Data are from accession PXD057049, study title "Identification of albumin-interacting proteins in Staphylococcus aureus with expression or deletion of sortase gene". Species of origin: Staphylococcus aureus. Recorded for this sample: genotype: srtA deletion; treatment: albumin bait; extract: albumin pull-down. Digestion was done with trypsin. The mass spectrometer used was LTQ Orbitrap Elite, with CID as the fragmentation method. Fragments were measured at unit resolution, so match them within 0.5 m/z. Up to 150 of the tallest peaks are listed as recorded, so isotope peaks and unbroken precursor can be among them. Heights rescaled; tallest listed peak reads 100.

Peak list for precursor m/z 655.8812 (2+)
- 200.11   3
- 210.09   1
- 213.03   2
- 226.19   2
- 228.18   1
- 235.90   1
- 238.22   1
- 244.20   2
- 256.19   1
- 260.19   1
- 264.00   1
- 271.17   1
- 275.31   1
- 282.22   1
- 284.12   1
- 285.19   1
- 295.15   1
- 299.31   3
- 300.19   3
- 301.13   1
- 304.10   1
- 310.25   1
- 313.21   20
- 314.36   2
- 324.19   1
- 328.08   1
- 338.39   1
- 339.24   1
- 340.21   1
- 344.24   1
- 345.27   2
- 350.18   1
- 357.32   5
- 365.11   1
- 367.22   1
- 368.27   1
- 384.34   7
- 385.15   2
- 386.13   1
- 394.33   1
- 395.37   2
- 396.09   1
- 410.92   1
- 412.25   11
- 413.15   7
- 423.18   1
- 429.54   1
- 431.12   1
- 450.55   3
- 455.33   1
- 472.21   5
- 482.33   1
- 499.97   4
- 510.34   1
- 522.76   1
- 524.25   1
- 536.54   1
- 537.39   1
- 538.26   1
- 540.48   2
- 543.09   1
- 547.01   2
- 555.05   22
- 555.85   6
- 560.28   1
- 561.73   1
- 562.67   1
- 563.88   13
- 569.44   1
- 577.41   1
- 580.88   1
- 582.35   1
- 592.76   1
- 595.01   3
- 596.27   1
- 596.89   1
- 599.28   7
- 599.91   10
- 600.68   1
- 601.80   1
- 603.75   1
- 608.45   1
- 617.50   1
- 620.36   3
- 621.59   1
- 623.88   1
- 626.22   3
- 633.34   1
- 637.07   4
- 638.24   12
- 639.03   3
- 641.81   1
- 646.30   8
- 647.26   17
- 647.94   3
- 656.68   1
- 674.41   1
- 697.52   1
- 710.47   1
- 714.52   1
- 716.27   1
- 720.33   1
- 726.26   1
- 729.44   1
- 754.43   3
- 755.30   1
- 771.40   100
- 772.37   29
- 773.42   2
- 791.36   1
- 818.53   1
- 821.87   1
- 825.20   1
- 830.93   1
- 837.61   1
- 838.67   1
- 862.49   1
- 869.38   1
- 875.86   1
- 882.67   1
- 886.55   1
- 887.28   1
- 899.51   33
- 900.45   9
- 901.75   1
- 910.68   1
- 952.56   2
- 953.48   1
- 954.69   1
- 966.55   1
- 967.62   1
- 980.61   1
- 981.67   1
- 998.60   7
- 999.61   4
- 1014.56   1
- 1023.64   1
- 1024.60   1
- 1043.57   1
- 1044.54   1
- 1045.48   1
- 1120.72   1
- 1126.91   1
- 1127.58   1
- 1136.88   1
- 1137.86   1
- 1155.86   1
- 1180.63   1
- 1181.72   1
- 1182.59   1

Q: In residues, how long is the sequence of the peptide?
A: The peptide is 12 residues long.

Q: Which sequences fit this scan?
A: IAQVKPNNTGIR
Assignment confidence: 99%

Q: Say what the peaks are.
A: {"771.40": "y7", "899.51": "y8", "998.60": "y9", "499.97": "y9(2+)", "563.88": "y10(2+)", "599.28": "y11(2+)", "313.21": "b3", "412.25": "b4", "754.43": "y7-NH3", "555.05": "y10-H2O(2+)", "395.37": "b4-NH3", "620.36": "b6-NH3", "384.34": "a4", "755.30": "y7-NH3 iso1", "772.37": "y7 iso1", "900.45": "y8 iso1", "999.61": "y9 iso1"}

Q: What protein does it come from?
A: Bifunctional autolysin (atl, P0C5Z8), residues 790 to 801; it is shared, with other genes numbering 17.

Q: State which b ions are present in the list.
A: b3 and b4.

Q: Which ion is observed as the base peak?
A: What appears at m/z 771.40 is y7, namely the last 7 residues (PNNTGIR), charge 1+.

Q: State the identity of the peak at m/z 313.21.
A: At m/z 313.21: b3, corresponding to the first 3 residues (IAQ), charge 1+.